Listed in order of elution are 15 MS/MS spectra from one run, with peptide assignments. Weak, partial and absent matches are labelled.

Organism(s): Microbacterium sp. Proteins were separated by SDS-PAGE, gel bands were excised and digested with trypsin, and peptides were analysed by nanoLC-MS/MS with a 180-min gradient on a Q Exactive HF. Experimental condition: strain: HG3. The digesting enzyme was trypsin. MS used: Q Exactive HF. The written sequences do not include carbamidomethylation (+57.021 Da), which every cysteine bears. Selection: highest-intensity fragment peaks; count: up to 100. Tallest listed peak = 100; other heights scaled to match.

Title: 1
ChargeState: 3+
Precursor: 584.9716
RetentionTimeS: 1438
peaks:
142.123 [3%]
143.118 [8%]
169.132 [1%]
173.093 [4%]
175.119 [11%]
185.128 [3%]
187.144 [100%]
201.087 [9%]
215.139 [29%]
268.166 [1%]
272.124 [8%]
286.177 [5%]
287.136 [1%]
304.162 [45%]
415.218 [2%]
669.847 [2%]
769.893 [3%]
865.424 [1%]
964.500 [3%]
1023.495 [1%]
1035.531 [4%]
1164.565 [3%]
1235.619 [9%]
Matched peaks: {"y1 +R": 175.119, "y2 +E": 304.162, "y12^2+": 669.847, "y14^2+ +AE": 769.893, "b2 +TL": 215.139, "b3 +A": 286.177, "b4 +E": 415.218, "y2-17": 287.136, "y9-17": 1023.495, "b3-18": 268.166, "a2": 187.144, "internal AE-28": 173.093, "internal LA": 185.128, "internal AE": 201.087, "internal AEA": 272.124}
Rank 1: TLAEAVQGASIHRDER - 90%
Modified residues: none
Precursor mass error: +0.9 ppm
Explained intensity: 87%

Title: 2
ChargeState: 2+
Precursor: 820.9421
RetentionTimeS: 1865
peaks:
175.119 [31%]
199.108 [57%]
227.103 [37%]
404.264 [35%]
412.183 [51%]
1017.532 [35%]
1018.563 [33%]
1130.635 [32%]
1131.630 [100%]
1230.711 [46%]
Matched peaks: {"y1 +R": 175.119, "y3 +TK": 404.264, "y9": 1130.635, "b2 +PE": 227.103, "b4 +GQ": 412.183, "a2": 199.108}
Rank 1: PEGQVLEFTHVTKR - 90%
Modified residues: none
Precursor mass error: +0.9 ppm
Explained intensity: 53%

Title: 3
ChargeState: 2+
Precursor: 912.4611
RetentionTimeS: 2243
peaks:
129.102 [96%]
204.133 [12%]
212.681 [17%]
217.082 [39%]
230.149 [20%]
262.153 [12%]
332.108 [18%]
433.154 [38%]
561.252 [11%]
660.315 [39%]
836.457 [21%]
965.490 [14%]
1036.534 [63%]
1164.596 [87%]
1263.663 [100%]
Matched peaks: {"y2 +GK": 204.133, "y7": 836.457, "y8 +E": 965.490, "y9 +A": 1036.534, "y10 +Q": 1164.596, "y11 +V": 1263.663, "b2 +SE": 217.082, "b3 +D": 332.108, "b4 +T": 433.154, "b5 +K": 561.252, "b6 +V": 660.315, "y1-18": 129.102, "internal TK": 230.149}
Rank 1: SEDTKVQAELRESFGK - 99%
Modified residues: none
Precursor mass error: +0.8 ppm
Explained intensity: 95%

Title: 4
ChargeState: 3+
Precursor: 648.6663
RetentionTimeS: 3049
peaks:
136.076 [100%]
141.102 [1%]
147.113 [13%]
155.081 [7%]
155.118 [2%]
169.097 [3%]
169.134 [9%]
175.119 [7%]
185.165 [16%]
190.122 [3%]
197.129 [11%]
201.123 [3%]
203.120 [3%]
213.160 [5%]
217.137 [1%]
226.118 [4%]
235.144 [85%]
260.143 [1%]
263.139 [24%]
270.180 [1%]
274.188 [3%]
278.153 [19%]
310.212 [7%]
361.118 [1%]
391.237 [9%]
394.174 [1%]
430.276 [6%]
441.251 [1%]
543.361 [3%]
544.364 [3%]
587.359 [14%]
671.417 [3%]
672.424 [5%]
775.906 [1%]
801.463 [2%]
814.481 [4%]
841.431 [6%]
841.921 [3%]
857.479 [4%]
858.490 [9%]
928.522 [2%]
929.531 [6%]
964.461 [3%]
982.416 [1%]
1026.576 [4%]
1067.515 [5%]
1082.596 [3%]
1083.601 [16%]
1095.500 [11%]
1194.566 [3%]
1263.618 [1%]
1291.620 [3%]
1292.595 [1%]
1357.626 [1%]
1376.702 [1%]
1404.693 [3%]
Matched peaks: {"y1 +K": 147.113, "y2 +M": 278.153, "y3 +I": 391.237, "y5 +PV": 587.359, "y8 +GGI": 814.481, "y14^2+": 775.906, "y15^2+ +M": 841.431, "b2 +YV": 263.139, "b3 +M": 394.174, "b12": 1357.626, "y2-18": 260.143, "a2": 235.144, "internal PV-28": 169.134, "internal PV": 197.129, "internal IPV": 310.212, "internal MND": 361.118, "internal PVIM": 441.251, "immonium Y": 136.076}
Rank 1: YVMNDVDRHGGIPVIMK - 45%; YVMNDVDRHGGIPVLMK - 45%
Further peaks fit a co-eluting peptide: LVGPAGEQIGVVR (2+), giving y1 175.119, b2 213.160, b3 270.180, y2 274.188, y4 430.276, y5 543.361, y6 671.417, y8 857.479, y9 928.522, y11 1082.596

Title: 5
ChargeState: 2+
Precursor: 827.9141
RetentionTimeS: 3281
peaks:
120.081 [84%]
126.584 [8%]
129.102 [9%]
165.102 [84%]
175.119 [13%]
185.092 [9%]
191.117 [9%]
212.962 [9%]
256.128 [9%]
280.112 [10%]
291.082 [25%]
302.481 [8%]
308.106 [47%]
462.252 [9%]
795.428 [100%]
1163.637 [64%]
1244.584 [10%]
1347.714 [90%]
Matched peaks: {"y1 +R": 175.119, "y4 +GMV": 462.252, "y7 +PHV": 795.428, "y11": 1163.637, "y13 +PS": 1347.714, "b2 +FC": 308.106, "a2": 280.112, "internal PS": 185.092, "internal PTG": 256.128, "immonium F": 120.081}
Rank 1: FCPSPTGLPHVGMVR - 90%
Modified residues: only the fixed ones
Precursor mass error: +1.0 ppm
Explained intensity: 73%

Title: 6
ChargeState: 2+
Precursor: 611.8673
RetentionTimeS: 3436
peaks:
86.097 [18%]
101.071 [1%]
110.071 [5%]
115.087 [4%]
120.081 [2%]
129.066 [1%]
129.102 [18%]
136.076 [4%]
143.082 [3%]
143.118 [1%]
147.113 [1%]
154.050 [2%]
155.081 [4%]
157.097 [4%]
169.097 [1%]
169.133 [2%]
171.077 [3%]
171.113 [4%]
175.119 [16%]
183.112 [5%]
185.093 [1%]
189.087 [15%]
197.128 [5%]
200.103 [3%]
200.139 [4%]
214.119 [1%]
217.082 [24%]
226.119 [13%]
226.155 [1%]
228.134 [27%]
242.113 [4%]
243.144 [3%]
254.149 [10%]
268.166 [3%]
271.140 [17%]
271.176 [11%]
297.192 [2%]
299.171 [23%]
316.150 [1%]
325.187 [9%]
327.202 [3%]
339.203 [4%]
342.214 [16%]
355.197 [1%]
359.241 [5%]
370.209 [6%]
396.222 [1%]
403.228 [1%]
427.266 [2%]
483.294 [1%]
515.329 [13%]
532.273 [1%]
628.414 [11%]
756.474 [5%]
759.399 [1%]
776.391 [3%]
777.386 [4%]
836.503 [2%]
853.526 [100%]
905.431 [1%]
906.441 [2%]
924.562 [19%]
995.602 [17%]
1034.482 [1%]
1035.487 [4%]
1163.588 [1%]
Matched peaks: {"y1 +R": 175.119, "y3 +AL": 359.241, "y5 +GV": 515.329, "y6 +I": 628.414, "y7 +Q": 756.474, "y8 +P": 853.526, "y8^2+": 427.266, "y9 +A": 924.562, "y10 +A": 995.602, "b2 +AG": 129.066, "b3 +V": 228.134, "b4 +A": 299.171, "b5 +A": 370.209, "y2-17": 271.176, "y3-17": 342.214, "y8-17": 836.503, "a2": 101.071, "a3": 200.139, "internal AA-28": 115.087, "internal GV-28": 129.102, "internal AA": 143.082, "internal VA-28": 143.118, "internal GV": 157.097, "internal AP": 169.097, "internal VA": 171.113, "internal PQ": 226.119, "internal PQI": 339.203, "internal PQIG": 396.222, "immonium L/I": 86.097}
Rank 1: AGVAAPQIGVALR - 99%
Modified residues: none
Precursor mass error: +0.6 ppm
Explained intensity: 69%
Further peaks fit a co-eluting peptide: SEVPSGLKEEPFELDR (3+), giving b2 217.082, b3 316.150, y3 403.228, y4 532.273, y6 776.391, y7 905.431, y8 1034.482

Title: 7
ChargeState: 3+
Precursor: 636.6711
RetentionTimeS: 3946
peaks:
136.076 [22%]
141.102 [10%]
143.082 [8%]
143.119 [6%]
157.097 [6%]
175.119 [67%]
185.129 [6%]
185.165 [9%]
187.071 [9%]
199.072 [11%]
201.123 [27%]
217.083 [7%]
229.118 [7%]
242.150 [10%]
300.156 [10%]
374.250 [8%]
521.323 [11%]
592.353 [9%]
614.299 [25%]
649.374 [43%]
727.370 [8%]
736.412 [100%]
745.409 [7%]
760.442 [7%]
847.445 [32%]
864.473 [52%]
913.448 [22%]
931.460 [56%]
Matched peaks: {"y1 +R": 175.119, "y3 +AK": 374.250, "y4 +F": 521.323, "y5 +A": 592.353, "y6 +G": 649.374, "y7 +S": 736.412, "y8 +Q": 864.473, "b2 +ES": 217.083, "b9": 931.460, "y8-17": 847.445, "b2-18": 199.072, "b6-18": 614.299, "b7-18": 727.370, "b9-18": 913.448, "internal GV": 157.097, "internal LA": 185.129, "internal AD": 187.071, "internal DI-28": 201.123, "internal DI": 229.118, "internal IQ": 242.150, "internal LAD": 300.156}
Rank 1: ESMKGVLADIQSGAFAKR - 99%
Modified residues: none
Precursor mass error: -1.1 ppm
Explained intensity: 88%

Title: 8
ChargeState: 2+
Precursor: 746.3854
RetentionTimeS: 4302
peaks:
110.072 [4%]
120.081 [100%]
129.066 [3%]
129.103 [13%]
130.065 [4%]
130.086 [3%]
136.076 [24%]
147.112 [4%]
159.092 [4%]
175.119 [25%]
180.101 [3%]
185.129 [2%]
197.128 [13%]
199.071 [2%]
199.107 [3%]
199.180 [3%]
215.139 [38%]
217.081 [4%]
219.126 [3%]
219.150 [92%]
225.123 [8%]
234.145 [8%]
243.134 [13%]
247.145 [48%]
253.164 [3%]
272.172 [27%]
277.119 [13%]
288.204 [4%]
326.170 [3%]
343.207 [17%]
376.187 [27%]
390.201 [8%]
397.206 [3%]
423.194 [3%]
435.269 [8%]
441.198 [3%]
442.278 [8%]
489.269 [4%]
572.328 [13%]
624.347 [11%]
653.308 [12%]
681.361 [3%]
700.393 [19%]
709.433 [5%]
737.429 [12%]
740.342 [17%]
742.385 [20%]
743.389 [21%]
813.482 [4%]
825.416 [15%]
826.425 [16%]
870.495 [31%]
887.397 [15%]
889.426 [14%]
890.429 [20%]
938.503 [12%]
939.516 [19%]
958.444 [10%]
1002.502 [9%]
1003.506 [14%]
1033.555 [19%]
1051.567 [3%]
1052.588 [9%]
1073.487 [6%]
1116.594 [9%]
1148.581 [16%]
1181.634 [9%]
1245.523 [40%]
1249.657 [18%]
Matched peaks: {"y1 +R": 175.119, "y2 +L": 288.204, "y3 +F": 435.269, "y4 +H": 572.328, "y5 +Q": 700.393, "y6 +I": 813.482, "y7 +G": 870.495, "y8 +Y": 1033.555, "y9 +D": 1148.581, "y10 +T": 1249.657, "b2 +EL": 243.134, "b2-18": 225.123, "b3-18": 326.170, "b4-18": 441.198, "a2": 215.139, "immonium H": 110.072, "immonium F": 120.081, "immonium Y": 136.076}
Rank 1: ELTDYGIQHFLR - 99%
Modified residues: none
Precursor mass error: +3.0 ppm
Explained intensity: 35%

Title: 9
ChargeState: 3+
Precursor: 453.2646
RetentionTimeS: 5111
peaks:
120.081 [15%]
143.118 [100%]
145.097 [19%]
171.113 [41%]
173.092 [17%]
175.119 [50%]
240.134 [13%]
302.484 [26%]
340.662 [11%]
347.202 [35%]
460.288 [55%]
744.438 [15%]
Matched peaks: {"y1 +R": 175.119, "y3 +TA": 347.202, "y4 +L": 460.288, "y7 +GNL": 744.438, "b2 +GL": 171.113, "a2": 143.118, "internal TA-28": 145.097, "internal TA": 173.092}
Rank 1: GLTAASLGNLLTAR - 90%
Modified residues: none
Precursor mass error: -0.4 ppm
Explained intensity: 84%

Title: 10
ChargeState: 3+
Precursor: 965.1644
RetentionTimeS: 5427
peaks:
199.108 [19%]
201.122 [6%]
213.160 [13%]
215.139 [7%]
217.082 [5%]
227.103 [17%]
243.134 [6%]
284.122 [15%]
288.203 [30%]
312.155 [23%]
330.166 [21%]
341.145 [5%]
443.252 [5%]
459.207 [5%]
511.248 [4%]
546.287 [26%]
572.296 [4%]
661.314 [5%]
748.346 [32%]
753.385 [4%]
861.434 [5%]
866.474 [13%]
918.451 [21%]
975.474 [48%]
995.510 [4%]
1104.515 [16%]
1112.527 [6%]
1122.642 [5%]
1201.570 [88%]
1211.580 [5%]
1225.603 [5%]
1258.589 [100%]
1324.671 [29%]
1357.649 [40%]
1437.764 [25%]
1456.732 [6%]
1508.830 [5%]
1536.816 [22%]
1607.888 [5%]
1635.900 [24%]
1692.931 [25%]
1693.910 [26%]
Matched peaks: {"y2 +LR": 288.203, "y4 +EE": 546.287, "y5 +D": 661.314, "y6 +S": 748.346, "y7 +I": 861.434, "y8 +G": 918.451, "y9 +G": 975.474, "y10 +E": 1104.515, "y11 +P": 1201.570, "y12 +G": 1258.589, "y13 +V": 1357.649, "y14 +V": 1456.732, "b2 +LS": 201.122, "b3 +E": 330.166, "b4 +I": 443.252, "b5 +E": 572.296, "b10": 1112.527, "b11 +L": 1225.603, "b12 +V": 1324.671, "b13 +L": 1437.764, "b14 +V": 1536.816, "b15 +V": 1635.900, "b16 +G": 1692.931, "b3-18": 312.155, "a14": 1508.830, "internal EP-28": 199.108, "internal LV": 213.160, "internal EI-28": 215.139, "internal SE": 217.082, "internal EP": 227.103, "internal EI": 243.134, "internal GPE": 284.122, "internal GPEG": 341.145, "internal SEIE": 459.207}
Rank 1: LSEIEPDGRDLVLVVGPEGGISDEELR - 99%
Modified residues: none
Precursor mass error: -0.1 ppm
Explained intensity: 91%

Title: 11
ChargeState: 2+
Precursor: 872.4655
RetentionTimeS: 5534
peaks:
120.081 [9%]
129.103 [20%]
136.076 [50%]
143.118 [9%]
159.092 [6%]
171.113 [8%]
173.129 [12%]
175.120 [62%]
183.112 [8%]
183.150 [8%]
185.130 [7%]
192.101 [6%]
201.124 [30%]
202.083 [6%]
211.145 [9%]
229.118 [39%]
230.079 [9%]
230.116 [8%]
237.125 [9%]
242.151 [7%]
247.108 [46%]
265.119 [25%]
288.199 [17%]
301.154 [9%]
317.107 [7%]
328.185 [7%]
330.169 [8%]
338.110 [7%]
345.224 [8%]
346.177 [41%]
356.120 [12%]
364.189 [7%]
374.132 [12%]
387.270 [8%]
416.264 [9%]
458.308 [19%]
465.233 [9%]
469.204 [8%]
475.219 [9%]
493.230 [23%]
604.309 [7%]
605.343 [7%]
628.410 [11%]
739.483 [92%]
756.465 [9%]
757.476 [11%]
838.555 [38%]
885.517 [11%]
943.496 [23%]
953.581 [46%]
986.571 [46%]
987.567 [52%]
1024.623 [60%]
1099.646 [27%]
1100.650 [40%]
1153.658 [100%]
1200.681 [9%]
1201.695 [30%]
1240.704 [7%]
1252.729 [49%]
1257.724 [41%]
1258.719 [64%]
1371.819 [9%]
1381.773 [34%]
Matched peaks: {"y1 +R": 175.120, "y2 +L": 288.199, "y3 +V": 387.270, "y4 +A": 458.308, "y6 +GL": 628.410, "y7 +Q": 756.465, "y8 +E": 885.517, "y9 +T": 986.571, "y10 +L": 1099.646, "y11 +T": 1200.681, "y12 +G": 1257.724, "b3 +GSG": 202.083, "b5 +GD": 374.132, "y12-17": 1240.704, "b5-18": 356.120, "b6-18": 469.204, "internal GLA": 242.151, "internal SGGD": 317.107, "y9 iso1": 987.567}
Rank 1: GSGGDLGTLTEQGLAVLR - 99%
Modified residues: none
Precursor mass error: +0.1 ppm
Explained intensity: 26%

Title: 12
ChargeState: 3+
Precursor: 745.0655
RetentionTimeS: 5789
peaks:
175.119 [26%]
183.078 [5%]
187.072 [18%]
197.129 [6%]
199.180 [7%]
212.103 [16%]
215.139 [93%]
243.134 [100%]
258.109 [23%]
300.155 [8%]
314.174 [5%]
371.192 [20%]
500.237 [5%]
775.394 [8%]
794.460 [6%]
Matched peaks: {"y1 +R": 175.119, "y6": 775.394, "b2 +LE": 243.134, "b3 +A": 314.174, "b4 +G": 371.192, "b5 +E": 500.237, "a2": 215.139, "internal GE": 187.072, "internal EAG": 258.109, "internal GEI": 300.155}
Rank 1: LEAGEIILAGSFTRPMWVSR - 90%
Modified residues: none
Precursor mass error: +1.0 ppm
Explained intensity: 89%

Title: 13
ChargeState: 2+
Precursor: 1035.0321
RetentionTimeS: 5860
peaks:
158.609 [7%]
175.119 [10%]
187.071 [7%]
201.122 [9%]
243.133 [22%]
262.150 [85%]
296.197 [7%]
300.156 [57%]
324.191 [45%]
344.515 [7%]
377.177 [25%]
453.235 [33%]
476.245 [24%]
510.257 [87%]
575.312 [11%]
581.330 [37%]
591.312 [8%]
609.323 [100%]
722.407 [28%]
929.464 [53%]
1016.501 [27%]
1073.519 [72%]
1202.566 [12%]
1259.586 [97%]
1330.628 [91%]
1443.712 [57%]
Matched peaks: {"y1 +R": 175.119, "y2 +S": 262.150, "y3 +D": 377.177, "y4 +V": 476.245, "y5 +V": 575.312, "y8 +PQE": 929.464, "y9 +S": 1016.501, "y10 +G": 1073.519, "y11 +E": 1202.566, "y12 +G": 1259.586, "y13 +A": 1330.628, "y14 +I": 1443.712, "b3-17": 324.191, "b4-17": 453.235, "b5-17": 510.257, "b6-17": 609.323, "b7-17": 722.407, "internal EG": 187.071, "internal LE": 243.133, "internal LEG": 300.156}
Rank 1: QVLEGVIAGEGSPQEVVDSR - 99%
Modified residues: none
Precursor mass error: +2.9 ppm
Explained intensity: 93%

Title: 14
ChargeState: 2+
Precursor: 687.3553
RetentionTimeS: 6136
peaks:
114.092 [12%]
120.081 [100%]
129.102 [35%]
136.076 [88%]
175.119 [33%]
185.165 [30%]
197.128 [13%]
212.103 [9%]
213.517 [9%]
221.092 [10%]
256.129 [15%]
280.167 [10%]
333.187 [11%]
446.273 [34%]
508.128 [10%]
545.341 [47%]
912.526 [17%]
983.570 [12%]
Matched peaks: {"y1 +R": 175.119, "y4 +ASL": 446.273, "y5 +V": 545.341}
Rank 1: LDRDEAEVASLR - 90%
Modified residues: none
Precursor mass error: +1.0 ppm
Explained intensity: 23%

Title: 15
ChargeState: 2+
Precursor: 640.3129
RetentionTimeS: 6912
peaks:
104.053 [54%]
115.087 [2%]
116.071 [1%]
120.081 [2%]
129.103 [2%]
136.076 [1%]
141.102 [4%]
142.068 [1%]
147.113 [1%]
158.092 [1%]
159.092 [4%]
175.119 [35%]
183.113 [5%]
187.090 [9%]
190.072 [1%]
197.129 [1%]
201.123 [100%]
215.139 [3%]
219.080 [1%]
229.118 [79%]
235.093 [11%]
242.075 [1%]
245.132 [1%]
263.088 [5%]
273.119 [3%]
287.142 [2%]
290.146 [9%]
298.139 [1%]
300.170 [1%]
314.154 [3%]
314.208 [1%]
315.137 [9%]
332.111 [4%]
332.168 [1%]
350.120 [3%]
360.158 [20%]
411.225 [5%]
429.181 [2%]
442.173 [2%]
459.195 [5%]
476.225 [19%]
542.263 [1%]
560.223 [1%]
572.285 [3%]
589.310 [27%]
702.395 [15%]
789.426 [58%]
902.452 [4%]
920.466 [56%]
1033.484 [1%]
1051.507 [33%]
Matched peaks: {"y1 +R": 175.119, "y2 +D": 290.146, "y3 +W": 476.225, "y4 +L": 589.310, "y5 +I": 702.395, "y6 +S": 789.426, "y7 +M": 920.466, "y8 +M": 1051.507, "b2 +DL": 229.118, "b3 +M": 360.158, "y1-17": 158.092, "y2-17": 273.119, "y3-17": 459.195, "y4-17": 572.285, "y7-18": 902.452, "b5-18": 560.223, "a2": 201.123, "a3": 332.168, "internal MS": 219.080, "internal MM-28": 235.093, "internal LM": 245.132, "internal MM": 263.088, "internal LW": 300.170, "internal SIL": 314.208, "internal MMS-18": 332.111, "internal MMS": 350.120, "immonium M": 104.053, "immonium W": 159.092}
Rank 1: DLMMSILWDR - 99%
Modified residues: none
Precursor mass error: +0.9 ppm
Explained intensity: 90%